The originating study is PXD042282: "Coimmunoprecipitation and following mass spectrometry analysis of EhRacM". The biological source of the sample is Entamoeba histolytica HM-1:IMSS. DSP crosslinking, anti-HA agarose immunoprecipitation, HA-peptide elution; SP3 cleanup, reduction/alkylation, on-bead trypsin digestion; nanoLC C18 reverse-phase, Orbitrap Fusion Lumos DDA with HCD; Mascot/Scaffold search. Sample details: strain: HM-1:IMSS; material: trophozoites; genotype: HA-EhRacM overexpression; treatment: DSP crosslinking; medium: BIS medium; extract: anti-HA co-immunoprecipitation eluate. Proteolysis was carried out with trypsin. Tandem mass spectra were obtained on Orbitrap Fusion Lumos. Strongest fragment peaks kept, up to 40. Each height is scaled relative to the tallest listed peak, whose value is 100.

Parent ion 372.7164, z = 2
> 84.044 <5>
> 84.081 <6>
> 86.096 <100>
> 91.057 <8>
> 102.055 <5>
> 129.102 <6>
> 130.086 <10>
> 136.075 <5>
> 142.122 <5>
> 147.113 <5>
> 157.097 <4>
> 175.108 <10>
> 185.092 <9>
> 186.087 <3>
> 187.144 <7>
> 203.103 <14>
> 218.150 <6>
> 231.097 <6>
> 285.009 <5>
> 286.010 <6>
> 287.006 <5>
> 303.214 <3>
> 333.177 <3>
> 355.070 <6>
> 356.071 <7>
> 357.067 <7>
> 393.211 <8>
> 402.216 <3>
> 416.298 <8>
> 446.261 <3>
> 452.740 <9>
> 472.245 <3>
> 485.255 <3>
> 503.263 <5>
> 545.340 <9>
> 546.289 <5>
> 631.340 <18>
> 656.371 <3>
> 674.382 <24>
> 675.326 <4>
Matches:
* IGQLDAK - 0.99
Theoretical neutral mass: 743.4178 Da | Mass error: +0.7 ppm | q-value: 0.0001 | Precursor neutral mass: 743.418 Da | Residues whose order the peaks leave open: G2-Q3
Assigned peaks: 84.044 = Imm-Q-NH3; 84.081 = Imm-K-NH3; 86.096 = Imm-L/I; 129.102 = y1-H2O+; 130.086 = y1-NH3+; 147.113 = y1+; 186.087 = int(GQ); 218.150 = y2+; 333.177 = y3+; 446.261 = y4+; 631.340 = y6+